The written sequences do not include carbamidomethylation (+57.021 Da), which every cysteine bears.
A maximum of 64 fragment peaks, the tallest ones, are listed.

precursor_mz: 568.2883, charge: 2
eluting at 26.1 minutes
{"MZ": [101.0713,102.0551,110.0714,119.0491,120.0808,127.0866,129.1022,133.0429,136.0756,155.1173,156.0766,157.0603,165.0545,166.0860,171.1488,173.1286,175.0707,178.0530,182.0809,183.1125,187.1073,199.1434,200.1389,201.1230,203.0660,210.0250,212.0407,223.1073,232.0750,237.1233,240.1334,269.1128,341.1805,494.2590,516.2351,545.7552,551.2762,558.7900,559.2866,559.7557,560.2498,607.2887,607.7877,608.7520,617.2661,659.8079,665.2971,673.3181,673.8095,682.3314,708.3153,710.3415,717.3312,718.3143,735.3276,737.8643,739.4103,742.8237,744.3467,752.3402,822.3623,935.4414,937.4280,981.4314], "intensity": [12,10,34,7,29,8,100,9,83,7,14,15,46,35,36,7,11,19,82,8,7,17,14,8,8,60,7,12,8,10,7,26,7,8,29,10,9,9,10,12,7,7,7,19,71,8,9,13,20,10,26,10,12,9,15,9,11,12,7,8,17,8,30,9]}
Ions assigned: 171.15 [a2], 166.09 [y1], 937.43 [y7], 120.08 [imm F], 199.14 [b2], 101.07 [imm Q], 237.12 [y2], 133.04 [imm C(cam)]
Sequence: VVQRQQCAF
How sure: favoured, 65%

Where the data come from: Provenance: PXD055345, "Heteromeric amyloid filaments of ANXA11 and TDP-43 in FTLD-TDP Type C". Species sampled: Homo sapiens. Conditions of this sample: material: prefrontal cortex, sarkosyl-insoluble filament extract; clinical group: FTLD-TDP type C; extract: sarkosyl-insoluble, chymotrypsin digest; fraction: 2. The digesting enzyme was chymotrypsin. Instrument: Q Exactive Plus, HCD.